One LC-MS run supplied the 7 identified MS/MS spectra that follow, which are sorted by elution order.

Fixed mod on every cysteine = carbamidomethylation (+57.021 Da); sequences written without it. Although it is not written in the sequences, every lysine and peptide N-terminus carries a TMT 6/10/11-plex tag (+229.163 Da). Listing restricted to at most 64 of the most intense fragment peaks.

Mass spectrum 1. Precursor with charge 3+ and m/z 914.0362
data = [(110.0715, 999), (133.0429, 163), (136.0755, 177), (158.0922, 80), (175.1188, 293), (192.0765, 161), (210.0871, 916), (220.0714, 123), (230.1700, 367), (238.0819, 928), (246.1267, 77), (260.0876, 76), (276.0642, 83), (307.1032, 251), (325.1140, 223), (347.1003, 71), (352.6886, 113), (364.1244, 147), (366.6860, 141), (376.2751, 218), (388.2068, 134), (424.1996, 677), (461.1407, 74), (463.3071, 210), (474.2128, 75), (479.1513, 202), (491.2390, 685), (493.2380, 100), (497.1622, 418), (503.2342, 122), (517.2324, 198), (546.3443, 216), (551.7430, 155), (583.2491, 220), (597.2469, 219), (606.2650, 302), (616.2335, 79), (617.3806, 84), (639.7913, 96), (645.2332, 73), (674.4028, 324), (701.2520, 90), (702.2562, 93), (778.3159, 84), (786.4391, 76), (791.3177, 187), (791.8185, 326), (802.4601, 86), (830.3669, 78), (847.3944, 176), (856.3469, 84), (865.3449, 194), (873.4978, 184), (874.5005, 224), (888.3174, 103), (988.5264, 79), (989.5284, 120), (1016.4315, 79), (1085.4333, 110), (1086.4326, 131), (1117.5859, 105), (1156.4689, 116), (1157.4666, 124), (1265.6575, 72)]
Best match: GRCEDGECICDAGYSGDDCGVR at M+3 - 99%
PTMs: only the fixed ones
Monoisotopic mass: 2736.0835 Da
Bond coverage: 11 of 21
Observed mass: 2739.087 Da (M+3 peak)
Fragment matches: 133.0429 is imm. C(cam), 136.0755 is imm. Y, 158.0922 is y1-NH3, 175.1188 is y1, 230.1700 is cleaved tag, 260.0876 is SGD internal, 347.1003 is GEC internal, 366.6860 is b4²⁺, 424.1996 is b5²⁺, 474.2128 is y4-NH3, 491.2390 is y4, 517.2324 is b7²⁺, 597.2469 is b8²⁺, 606.2650 is y5, 778.3159 is y7, 791.3177 is b11²⁺, 791.8185 is b11²⁺ M+1, 830.3669 is b5-NH3, 847.3944 is b5, 865.3449 is y8, 1016.4315 is b7-NH3, 1085.4333 is y10, 1086.4326 is y10 M+1, 1156.4689 is y11, 1157.4666 is y11 M+1

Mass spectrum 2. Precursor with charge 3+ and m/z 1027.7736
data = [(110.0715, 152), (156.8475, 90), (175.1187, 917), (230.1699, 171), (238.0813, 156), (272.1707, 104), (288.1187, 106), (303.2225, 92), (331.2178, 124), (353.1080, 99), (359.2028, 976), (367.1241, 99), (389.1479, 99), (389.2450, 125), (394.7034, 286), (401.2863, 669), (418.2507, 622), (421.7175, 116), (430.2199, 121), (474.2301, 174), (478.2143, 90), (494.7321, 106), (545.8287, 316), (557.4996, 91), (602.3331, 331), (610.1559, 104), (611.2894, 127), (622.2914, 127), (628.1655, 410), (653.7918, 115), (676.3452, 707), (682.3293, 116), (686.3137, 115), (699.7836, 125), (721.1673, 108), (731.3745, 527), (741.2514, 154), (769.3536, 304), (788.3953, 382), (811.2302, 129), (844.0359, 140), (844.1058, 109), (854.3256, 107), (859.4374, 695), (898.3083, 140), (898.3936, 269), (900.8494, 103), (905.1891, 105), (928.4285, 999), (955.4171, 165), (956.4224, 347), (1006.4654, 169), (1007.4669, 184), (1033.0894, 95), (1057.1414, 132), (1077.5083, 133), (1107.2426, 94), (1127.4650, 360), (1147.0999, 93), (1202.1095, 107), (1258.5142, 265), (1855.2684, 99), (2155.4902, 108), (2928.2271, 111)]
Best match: TSPSEGAM[Oxidation]ANDESAEVMGDGESAHDSPR at M+2 - 99%
PTMs: oxidation on M8
Monoisotopic mass: 3078.2981 Da
Bond coverage: 19 of 27
Observed mass: 3080.299 Da (M+2 peak)
Fragment matches: 110.0715 is imm. H, 175.1187 is y1, 230.1699 is cleaved tag, 272.1707 is y2, 288.1187 is ESA internal, 303.2225 is a1, 331.2178 is b1, 359.2028 is y3, 418.2507 is b2, 474.2301 is y4, 478.2143 is y9²⁺, 602.3331 is b4, 611.2894 is y5, 682.3293 is y6, 731.3745 is b5, 769.3536 is y7, 788.3953 is b6, 859.4374 is b7, 898.3936 is y8, 955.4171 is y9, 956.4224 is y9 M+1, 1006.4654 is b8, 1007.4669 is b8 M+1, 1077.5083 is b9, 1127.4650 is y11, 1258.5142 is y12

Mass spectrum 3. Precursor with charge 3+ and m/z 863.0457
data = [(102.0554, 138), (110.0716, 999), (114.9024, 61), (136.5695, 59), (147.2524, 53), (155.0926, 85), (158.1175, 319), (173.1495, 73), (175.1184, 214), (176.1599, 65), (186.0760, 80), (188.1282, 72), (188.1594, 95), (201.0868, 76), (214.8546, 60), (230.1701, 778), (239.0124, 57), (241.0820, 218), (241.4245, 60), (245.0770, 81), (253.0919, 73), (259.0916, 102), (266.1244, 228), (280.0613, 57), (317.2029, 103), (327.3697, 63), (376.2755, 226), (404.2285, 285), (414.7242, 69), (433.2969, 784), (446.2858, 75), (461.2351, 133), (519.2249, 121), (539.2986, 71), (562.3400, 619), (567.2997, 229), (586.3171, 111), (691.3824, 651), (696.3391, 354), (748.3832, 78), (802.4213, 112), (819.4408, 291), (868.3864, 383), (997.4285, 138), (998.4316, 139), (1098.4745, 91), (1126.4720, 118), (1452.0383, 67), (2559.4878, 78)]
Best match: SSYEGDEEEEMDHQEEGK at M+1 - 99%
PTMs: only the fixed ones
Monoisotopic mass: 2585.1117 Da
Bond coverage: 11 of 17
Observed mass: 2586.115 Da (M+1 peak)
Fragment matches: 102.0554 is imm. E, 110.0716 is imm. H, 230.1701 is cleaved tag, 241.0820 is EE-H2O internal, 245.0770 is DE internal, 253.0919 is DH internal, 259.0916 is EE internal, 266.1244 is HQ internal, 317.2029 is b1, 376.2755 is y1, 433.2969 is y2, 539.2986 is a3, 562.3400 is y3, 567.2997 is b3, 691.3824 is y4, 696.3391 is b4, 802.4213 is y5-NH3, 819.4408 is y5, 868.3864 is b6, 997.4285 is b7, 998.4316 is b7 M+1, 1098.4745 is a8, 1126.4720 is b8

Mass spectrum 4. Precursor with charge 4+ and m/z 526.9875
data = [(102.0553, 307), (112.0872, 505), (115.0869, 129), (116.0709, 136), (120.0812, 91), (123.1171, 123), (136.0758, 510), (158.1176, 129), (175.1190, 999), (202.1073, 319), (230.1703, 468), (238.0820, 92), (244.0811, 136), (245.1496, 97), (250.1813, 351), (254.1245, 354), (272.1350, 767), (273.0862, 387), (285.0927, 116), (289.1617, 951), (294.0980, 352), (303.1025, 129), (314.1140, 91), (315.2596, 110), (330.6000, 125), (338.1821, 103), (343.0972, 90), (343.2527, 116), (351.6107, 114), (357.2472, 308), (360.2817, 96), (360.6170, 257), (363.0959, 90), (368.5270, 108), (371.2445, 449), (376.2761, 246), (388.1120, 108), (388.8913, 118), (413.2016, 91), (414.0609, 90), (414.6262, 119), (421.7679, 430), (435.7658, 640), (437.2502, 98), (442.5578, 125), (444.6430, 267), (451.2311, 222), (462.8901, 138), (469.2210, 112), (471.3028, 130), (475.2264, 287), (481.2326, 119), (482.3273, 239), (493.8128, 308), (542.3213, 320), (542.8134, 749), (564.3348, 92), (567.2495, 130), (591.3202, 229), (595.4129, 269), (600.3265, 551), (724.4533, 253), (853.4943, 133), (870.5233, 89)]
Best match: IRLEEVDDADDYDNR plus a potassium ion in place of a proton (+37.956 Da), site not determined - 90%
Observed mass: 2103.921 Da
Fragment matches: 102.0553 is imm. E, 112.0872 is imm. R-NH3, 136.0758 is imm. Y, 175.1190 is y1, 230.1703 is cleaved tag, 250.1813 is b2²⁺, 272.1350 is y2-NH3, 289.1617 is y2, 315.2596 is a1, 343.2527 is b1, 360.6170 is y5²⁺, 371.2445 is b4²⁺, 435.7658 is b5²⁺, 444.6430 is y7-H2O²⁺, 482.3273 is b2-NH3, 542.8134 is b7²⁺, 591.3202 is b8-H2O²⁺, 595.4129 is b3-NH3, 600.3265 is b8²⁺, 724.4533 is b4-NH3, 853.4943 is b5-NH3, 870.5233 is b5

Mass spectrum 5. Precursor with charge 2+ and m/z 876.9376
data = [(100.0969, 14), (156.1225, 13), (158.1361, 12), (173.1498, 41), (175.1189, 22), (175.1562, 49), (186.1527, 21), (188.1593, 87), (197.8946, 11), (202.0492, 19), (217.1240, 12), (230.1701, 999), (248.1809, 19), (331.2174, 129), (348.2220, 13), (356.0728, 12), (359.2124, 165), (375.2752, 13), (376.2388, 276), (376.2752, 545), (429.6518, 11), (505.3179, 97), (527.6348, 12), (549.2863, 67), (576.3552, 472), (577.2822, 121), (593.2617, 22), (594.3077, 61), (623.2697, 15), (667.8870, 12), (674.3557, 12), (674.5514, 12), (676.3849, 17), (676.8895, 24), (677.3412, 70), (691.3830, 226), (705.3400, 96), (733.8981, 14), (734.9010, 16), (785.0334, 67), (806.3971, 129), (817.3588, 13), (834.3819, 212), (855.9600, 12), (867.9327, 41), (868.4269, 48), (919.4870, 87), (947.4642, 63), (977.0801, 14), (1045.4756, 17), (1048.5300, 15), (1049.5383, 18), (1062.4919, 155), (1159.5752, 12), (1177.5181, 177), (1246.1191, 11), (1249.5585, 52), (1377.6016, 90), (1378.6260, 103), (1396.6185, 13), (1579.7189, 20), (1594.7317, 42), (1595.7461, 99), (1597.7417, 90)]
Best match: EW[Dioxidation]QELDDAEK - 90%
PTMs: dioxidation on W2
Monoisotopic mass: 1751.8620 Da
Precursor mass error: -0.7 ppm
Bond coverage: 9 of 9
Observed mass: 1751.861 Da
Fragment matches: 230.1701 is cleaved tag, 331.2174 is a1, 359.2124 is b1, 376.2752 is y1, 505.3179 is y2, 549.2863 is a2, 576.3552 is y3, 577.2822 is b2, 674.3557 is y4-NH3, 677.3412 is a3, 691.3830 is y4, 705.3400 is b3, 817.3588 is b4-NH3, 834.3819 is b4, 867.9327 is precursor-H2O²⁺, 868.4269 is precursor-NH3²⁺, 919.4870 is y6, 947.4642 is b5, 1045.4756 is b6-NH3, 1048.5300 is y7, 1049.5383 is y7 M+1, 1062.4919 is b6, 1159.5752 is y8-NH3, 1177.5181 is b7, 1377.6016 is b9

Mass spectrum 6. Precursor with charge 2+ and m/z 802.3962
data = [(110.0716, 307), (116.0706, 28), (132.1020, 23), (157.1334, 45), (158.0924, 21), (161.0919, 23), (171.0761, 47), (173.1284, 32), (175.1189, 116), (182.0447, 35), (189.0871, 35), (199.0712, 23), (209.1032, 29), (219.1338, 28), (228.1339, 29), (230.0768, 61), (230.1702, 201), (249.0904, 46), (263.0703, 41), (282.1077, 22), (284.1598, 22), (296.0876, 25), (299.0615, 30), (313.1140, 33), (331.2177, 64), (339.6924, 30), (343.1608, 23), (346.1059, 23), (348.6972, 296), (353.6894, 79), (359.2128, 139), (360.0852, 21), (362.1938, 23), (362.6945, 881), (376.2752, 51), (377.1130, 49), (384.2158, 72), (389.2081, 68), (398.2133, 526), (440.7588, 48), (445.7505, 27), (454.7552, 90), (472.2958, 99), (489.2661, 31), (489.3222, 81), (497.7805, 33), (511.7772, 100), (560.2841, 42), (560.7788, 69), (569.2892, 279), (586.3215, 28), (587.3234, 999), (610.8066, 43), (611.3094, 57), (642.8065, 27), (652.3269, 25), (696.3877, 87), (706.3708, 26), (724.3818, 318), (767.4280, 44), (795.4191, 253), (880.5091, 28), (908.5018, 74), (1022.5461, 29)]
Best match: ELDHALNDM[Oxidation]TSI - 99%
PTMs: oxidation on M9
Monoisotopic mass: 1602.7762 Da
Precursor mass error: +1.0 ppm
Bond coverage: 11 of 11
Observed mass: 1602.778 Da
Fragment matches: 110.0716 is imm. H, 132.1020 is y1, 161.0919 is TS-CO internal, 171.0761 is TS-H2O internal, 189.0871 is TS internal, 209.1032 is HA internal, 219.1338 is y2, 228.1339 is LN internal, 230.0768 is ND internal, 230.1702 is cleaved tag, 249.0904 is M[Oxidation]T internal, 263.0703 is DM[Oxidation] internal, 331.2177 is a1, 343.1608 is LND internal, 359.2128 is b1, 377.1130 is NDM[Oxidation] internal, 445.7505 is b6-H2O²⁺, 454.7552 is b6²⁺, 472.2958 is b2, 511.7772 is b7²⁺, 560.2841 is b8-H2O²⁺, 560.7788 is b8-NH3²⁺, 569.2892 is b8²⁺, 587.3234 is b3, 642.8065 is b9²⁺, 696.3877 is a4, 706.3708 is b4-H2O, 724.3818 is b4, 767.4280 is a5, 795.4191 is b5, 880.5091 is a6, 908.5018 is b6, 1022.5461 is b7

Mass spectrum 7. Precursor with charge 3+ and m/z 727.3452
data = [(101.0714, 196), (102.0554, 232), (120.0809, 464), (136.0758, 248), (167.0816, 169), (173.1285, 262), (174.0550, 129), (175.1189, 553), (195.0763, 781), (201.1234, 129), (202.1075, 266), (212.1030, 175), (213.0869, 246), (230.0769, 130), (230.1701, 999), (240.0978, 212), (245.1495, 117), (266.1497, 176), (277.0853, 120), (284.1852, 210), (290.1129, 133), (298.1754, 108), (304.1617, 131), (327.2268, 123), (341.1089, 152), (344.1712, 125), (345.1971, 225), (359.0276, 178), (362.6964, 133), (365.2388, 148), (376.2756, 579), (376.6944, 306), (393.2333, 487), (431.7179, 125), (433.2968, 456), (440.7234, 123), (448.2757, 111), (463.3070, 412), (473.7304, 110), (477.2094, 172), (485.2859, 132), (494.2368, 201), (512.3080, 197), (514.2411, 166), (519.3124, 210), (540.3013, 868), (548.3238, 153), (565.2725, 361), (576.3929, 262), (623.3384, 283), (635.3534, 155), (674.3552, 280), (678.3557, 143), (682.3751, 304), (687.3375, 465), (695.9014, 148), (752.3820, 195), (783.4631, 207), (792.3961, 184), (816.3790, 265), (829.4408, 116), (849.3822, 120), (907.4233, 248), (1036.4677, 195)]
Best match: YFM[Oxidation]EQTVEDNLAW[Trp->Kynurenin]ER - 90%
PTMs: oxidation on M3 and oxidation to kynurenine on W13
Monoisotopic mass: 2179.0095 Da
Precursor mass error: +2.0 ppm
Bond coverage: 12 of 14
Observed mass: 2179.014 Da
Fragment matches: 101.0714 is imm. Q, 102.0554 is imm. E, 120.0809 is imm. F, 136.0758 is imm. Y, 175.1189 is y1, 230.1701 is cleaved tag, 304.1617 is y2, 365.2388 is a1, 393.2333 is b1, 477.2094 is y3-NH3, 494.2368 is y3, 512.3080 is a2, 540.3013 is b2, 565.2725 is y4, 623.3384 is b3-CH4SO, 678.3557 is y5, 687.3375 is b3, 752.3820 is b4-CH4SO, 792.3961 is y6, 816.3790 is b4, 907.4233 is y7, 1036.4677 is y8

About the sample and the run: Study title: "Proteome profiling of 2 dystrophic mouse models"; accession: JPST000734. The sample was prepared from Mus musculus. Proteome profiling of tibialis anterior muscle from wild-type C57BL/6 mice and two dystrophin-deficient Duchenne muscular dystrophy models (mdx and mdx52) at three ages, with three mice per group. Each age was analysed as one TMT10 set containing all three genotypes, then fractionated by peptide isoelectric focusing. Sample details: strain: C57BL/6 background; material: tibialis anterior muscle; health: mixed: healthy and Duchenne muscular dystrophy models; time: 16 weeks of age; multiplexed genotypes: wild type, mdx, mdx52 (3 mice each); fraction: IEF fraction 09. Proteins were digested with trypsin. Acquisition details: instrument Q Exactive, fragmentation HCD.